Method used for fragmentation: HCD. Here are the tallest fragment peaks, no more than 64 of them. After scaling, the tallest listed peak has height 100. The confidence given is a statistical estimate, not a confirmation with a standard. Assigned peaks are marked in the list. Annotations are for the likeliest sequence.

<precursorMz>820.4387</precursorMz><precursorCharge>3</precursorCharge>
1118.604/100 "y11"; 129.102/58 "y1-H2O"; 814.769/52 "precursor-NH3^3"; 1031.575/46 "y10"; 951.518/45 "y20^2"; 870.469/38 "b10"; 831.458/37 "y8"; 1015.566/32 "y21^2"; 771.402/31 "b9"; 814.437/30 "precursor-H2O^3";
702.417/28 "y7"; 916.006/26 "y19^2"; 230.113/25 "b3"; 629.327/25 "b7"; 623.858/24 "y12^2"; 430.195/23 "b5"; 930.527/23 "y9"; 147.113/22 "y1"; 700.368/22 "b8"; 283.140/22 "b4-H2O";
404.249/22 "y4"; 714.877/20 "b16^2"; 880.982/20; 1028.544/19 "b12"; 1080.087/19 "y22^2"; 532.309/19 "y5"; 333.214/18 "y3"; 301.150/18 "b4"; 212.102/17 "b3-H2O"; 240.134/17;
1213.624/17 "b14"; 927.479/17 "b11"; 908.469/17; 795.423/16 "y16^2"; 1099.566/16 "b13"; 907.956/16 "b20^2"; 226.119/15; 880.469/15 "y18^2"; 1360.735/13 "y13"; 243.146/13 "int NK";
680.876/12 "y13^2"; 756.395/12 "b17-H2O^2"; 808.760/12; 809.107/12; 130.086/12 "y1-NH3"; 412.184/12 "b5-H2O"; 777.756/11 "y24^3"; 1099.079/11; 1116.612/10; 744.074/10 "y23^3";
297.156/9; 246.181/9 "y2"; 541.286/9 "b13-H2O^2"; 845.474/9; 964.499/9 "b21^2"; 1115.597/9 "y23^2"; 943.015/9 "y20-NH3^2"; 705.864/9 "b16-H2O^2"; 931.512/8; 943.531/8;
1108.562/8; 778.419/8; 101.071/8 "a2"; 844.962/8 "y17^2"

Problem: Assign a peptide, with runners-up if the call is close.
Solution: GATAEKAAAVGTANKSTVEGIQASVK - high, 99%